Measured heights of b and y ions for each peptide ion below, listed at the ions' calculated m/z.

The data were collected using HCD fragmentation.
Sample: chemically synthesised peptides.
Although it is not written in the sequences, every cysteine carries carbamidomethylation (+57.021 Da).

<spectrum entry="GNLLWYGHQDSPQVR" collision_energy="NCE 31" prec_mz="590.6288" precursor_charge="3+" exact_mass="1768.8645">
<m_z>172.072 175.119 250.153 274.187 285.156 398.240 402.246 415.212 483.741 499.299 512.252 584.319 586.331 593.784 686.823 701.358 743.365 799.907 829.416 966.475 1023.497 1186.560</m_z>
<h>89 11 2 2 58 5 1 1 42 19 45 3 40 67 100 31 54 11 45 10 29 13</h>
<assignment>"b2" "y1" "y4^2" "y2" "b3" "b4" "y3" "y7^2" "y8^2" "y4" "y9^2" "b5" "y5" "y10^2" "y11^2" "y6" "y12^2" "y13^2" "y7" "y8" "y9" "y10"</assignment>
</spectrum>

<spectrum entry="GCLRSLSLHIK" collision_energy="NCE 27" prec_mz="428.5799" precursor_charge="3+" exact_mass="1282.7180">
<m_z>147.113 199.132 218.059 244.126 255.674 260.197 287.642 299.190 344.184 387.700 397.256 477.298 487.245 510.340 512.771 533.840 569.313 574.277 597.372 613.856 687.361 710.456 774.393 797.488 887.477</m_z>
<h>7 3 16 3 2 9 2 6 2 1 10 14 4 7 5 100 1 6 27 5 3 1 3 2 3</h>
<assignment>"y1" "y3^2" "b2" "b4^2" "y4^2" "y2" "b5^2" "y5^2" "b6^2" "b7^2" "y3" "y8^2" "b4" "y4" "b9^2" "y9^2" "b10^2" "b5" "y5" "y10^2" "b6" "y6" "b7" "y7" "b8"</assignment>
</spectrum>

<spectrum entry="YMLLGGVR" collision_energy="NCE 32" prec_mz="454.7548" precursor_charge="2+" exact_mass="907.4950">
<m_z>175.119 274.187 295.111 331.209 388.230 408.195 501.314 614.398 745.439</m_z>
<h>11 1 37 4 48 5 56 100 25</h>
<assignment>"y1" "y2" "b2" "y3" "y4" "b3" "y5" "y6" "y7"</assignment>
</spectrum>

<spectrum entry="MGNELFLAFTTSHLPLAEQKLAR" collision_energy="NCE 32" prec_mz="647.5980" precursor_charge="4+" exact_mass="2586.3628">
<m_z>175.119 189.069 246.156 303.112 308.200 359.240 372.722 408.240 432.155 454.933 487.335 488.616 513.309 522.298 545.239 569.851 571.321 595.000 615.394 632.695 638.380 681.718 681.896 692.307 719.412 732.420 744.436 782.944 815.473 856.478 891.997 928.557 948.539 1022.073 1025.610 1078.615 1138.694 1275.753</m_z>
<h>6 19 2 20 4 10 3 4 16 3 9 6 25 13 7 13 17 24 10 23 12 15 13 5 5 23 10 48 12 72 100 4 51 40 88 10 13 3</h>
<assignment>"y1" "b2" "y2" "b3" "y5^2" "y3" "y6^2" "y7^2" "b4" "y12^3" "y4" "y13^3" "y9^2" "y14^3" "b5" "y10^2" "y15^3" "y16^3" "y5" "y17^3" "y11^2" "y18^3" "y12^2" "b6" "y19^3" "y13^2" "y6" "y14^2" "y7" "y15^2" "y16^2" "y8" "y17^2" "y18^2" "y9" "y19^2" "y10" "y11"</assignment>
</spectrum>

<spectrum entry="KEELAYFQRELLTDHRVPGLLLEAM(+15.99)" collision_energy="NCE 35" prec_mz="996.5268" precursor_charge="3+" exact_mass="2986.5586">
<m_z>166.053 237.090 258.145 366.133 387.187 479.217 500.271 571.309 592.301 647.825 704.367 734.372 760.909 859.459 868.946 937.476 1065.061 1113.587 1127.604 1142.098 1198.640 1209.136 1244.655 1251.688 1255.182 1311.724 1365.718 1376.245 1411.764</m_z>
<h>100 74 8 4 6 4 4 4 1 3 4 2 2 2 6 1 3 1 3 2 8 2 3 4 12 7 1 10 2</h>
<assignment>"y1" "y2" "b2" "y3" "b3" "y4" "b4" "b5" "y5" "b10^2" "b11^2" "b6" "b12^2" "y8" "b14^2" "b15^2" "b17^2" "b18^2" "y19^2" "b19^2" "b20^2" "y20^2" "y21^2" "y11" "b21^2" "b22^2" "y23^2" "b23^2" "b24^2"</assignment>
</spectrum>

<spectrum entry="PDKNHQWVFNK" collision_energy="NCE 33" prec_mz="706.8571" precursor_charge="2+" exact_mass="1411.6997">
<m_z>147.113 213.087 261.156 341.182 408.224 453.714 455.225 503.249 507.293 576.783 592.284 600.817 658.331 693.372 720.342 821.430 906.422 958.489 1005.490 1072.532 1152.558 1266.601</m_z>
<h>37 14 100 17 79 17 18 29 28 13 30 34 16 25 30 20 28 28 45 18 22 8</h>
<assignment>"y1" "b2" "y2" "b3" "y3" "b7^2" "b4" "b8^2" "y4" "b9^2" "b5" "y9^2" "y10^2" "y5" "b6" "y6" "b7" "y7" "b8" "y8" "b9" "b10"</assignment>
</spectrum>

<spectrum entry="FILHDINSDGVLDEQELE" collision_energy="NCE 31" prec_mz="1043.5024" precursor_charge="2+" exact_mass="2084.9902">
<m_z>148.060 261.145 390.187 511.303 518.246 556.772 606.306 626.330 662.848 720.362 739.414 784.883 853.457 875.399 913.434 940.489 1055.516 1112.537 1211.605 1324.690 1439.717 1568.759 1696.818</m_z>
<h>44 47 9 18 12 17 21 33 6 20 50 9 29 5 20 11 35 42 100 50 26 23 6</h>
<assignment>"y1" "y2" "y3" "b4" "y4" "b10^2" "b11^2" "b5" "b12^2" "b13^2" "b6" "b14^2" "b7" "y7" "b16^2" "b8" "b9" "b10" "b11" "b12" "b13" "b14" "b15"</assignment>
</spectrum>

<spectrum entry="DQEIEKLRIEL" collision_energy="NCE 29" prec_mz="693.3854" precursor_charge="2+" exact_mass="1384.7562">
<m_z>132.102 244.093 261.145 372.182 373.135 374.229 386.258 450.779 486.219 506.775 507.321 530.330 563.317 571.843 615.262 627.838 635.872 643.414 743.357 771.509 856.441 900.551 1012.542 1013.635 1142.678</m_z>
<h>4 85 2 3 100 3 1 2 16 23 8 32 13 31 6 57 42 40 1 47 7 83 5 47 34</h>
<assignment>"y1" "b2" "y2" "b6^2" "b3" "y3" "y6^2" "y7^2" "b4" "b8^2" "y8^2" "y4" "b9^2" "y9^2" "b5" "b10^2" "y10^2" "y5" "b6" "y6" "b7" "y7" "b8" "y8" "y9"</assignment>
</spectrum>

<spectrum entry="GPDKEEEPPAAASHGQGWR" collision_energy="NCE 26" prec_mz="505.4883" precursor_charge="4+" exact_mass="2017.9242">
<m_z>155.081 270.108 328.648 370.683 379.856 393.169 398.203 412.207 414.199 418.220 441.696 449.718 485.236 490.222 520.755 527.246 546.278 569.281 603.300 617.807 622.291 656.289 682.329 740.359 785.331 827.391 882.384 898.428 969.465</m_z>
<h>3 2 1 3 13 8 4 100 2 1 17 4 15 2 22 3 1 97 7 34 4 8 1 3 43 4 2 2 2</h>
<assignment>"b2" "b3" "b6^2" "y6^2" "y11^3" "b7^2" "b4" "y12^3" "y7^2" "y3" "b8^2" "y8^2" "y9^2" "b9^2" "y10^2" "b5" "y4" "y11^2" "y5" "y12^2" "y17^3" "b6" "y13^2" "y6" "b7" "y7" "b8" "y8" "y9"</assignment>
</spectrum>